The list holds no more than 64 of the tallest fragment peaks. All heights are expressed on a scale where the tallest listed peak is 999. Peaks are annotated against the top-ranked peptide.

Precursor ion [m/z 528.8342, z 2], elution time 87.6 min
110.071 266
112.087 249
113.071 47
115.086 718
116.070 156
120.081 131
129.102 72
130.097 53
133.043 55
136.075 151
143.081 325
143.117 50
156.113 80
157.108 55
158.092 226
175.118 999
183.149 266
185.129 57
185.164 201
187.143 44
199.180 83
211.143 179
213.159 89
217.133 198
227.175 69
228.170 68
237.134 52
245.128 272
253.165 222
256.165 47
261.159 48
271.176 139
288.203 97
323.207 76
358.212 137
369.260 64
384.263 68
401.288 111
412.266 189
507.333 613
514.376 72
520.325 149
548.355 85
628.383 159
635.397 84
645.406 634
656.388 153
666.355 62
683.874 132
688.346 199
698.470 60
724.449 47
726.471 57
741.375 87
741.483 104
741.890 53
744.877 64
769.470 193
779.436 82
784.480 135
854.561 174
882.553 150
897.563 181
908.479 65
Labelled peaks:
ion	m/z
y_1 +R	175.118
y_2 +L	288.203
y_3 +L	401.288
y_4 +F	548.355
y_5 +P	645.406
y_5 2+	323.207
b_1 +[+43.0058]-V	143.081
b_2 +L	256.165
b_3 +R	412.266
b_5 +PF	656.388
b_6 +L	769.470
b_7 +L	882.553
y_1-H2O	157.108
y_1-NH3	158.092
y_2-NH3	271.176
y_3-NH3	384.263
y_5-NH3	628.383
y_6-NH3	784.480
y_7-NH3	897.563
a_1	115.086
a_2	228.170
a_7	854.561
p-NH3 2+	520.325
internal-LL-CO	199.180
internal-PF-CO	217.133
internal-LL	227.175
internal-PF	245.128
internal-FL	261.159
internal-PFL	358.212
imm R-NH3	112.087
imm F	120.081
Proposed peptide: [+43.0058]-VLRPFLLR - 90%
Modifications: carbamylation on the N-terminus
Error: -6.2 ppm
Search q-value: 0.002

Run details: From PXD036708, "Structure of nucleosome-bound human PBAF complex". The sample material stems from Homo sapiens. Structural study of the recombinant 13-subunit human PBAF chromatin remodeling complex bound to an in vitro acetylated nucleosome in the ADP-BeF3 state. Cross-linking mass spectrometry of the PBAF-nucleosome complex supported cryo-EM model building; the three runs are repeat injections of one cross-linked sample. Conditions of this sample: strain: Expi293F; material: purified recombinant PBAF complex bound to acetylated nucleosome; treatment: DSS cross-linking with ADP-BeF3. Proteolysis: trypsin. Measured on Q Exactive (HCD).